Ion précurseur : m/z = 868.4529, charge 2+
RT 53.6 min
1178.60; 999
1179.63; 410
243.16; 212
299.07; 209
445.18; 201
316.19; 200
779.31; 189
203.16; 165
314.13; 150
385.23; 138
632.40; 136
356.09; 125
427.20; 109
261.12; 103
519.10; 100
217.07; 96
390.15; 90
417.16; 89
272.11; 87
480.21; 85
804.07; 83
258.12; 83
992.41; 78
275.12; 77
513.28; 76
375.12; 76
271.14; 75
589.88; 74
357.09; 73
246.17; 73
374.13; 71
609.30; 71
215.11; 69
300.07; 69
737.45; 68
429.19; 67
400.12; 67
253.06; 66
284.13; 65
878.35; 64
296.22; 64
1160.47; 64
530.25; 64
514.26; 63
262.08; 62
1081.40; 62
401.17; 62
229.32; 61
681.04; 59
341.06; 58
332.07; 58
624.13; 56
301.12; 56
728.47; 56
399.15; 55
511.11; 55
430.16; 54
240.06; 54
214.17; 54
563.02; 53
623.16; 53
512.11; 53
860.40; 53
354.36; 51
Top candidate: MALELPSAEIYTIER [99%]
PTMs: none | Formula: C77H126N18O25S | Monoisotopic mass: 1734.8862 Da | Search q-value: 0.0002 | Protein match: tRNA 5-hydroxyuridine methyltransferase (trmR, O32036) | Residues: 72-86
Assigned peaks: {"b2": 203.16, "b3": 316.19, "y3-H2O": 399.15, "y3-NH3": 400.12, "y3": 417.16, "b4-H2O": 427.20, "b4": 445.18, "a5": 530.25, "y10++": 589.88, "y10": 1178.60, "y10 isotope": 1179.63}

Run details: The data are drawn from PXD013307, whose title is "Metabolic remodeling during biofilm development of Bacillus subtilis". The sample derives from Bacillus subtilis subsp. subtilis NCIB 3610 = ATCC 6051 = DSM 10. Conditions of this sample: strain: NCIB 3610; material: pellicle biofilm cells; time: 32 h. Proteolytic enzyme: trypsin. Fragmented by HCD. Fragment masses are of low resolution, good to about 0.5 m/z.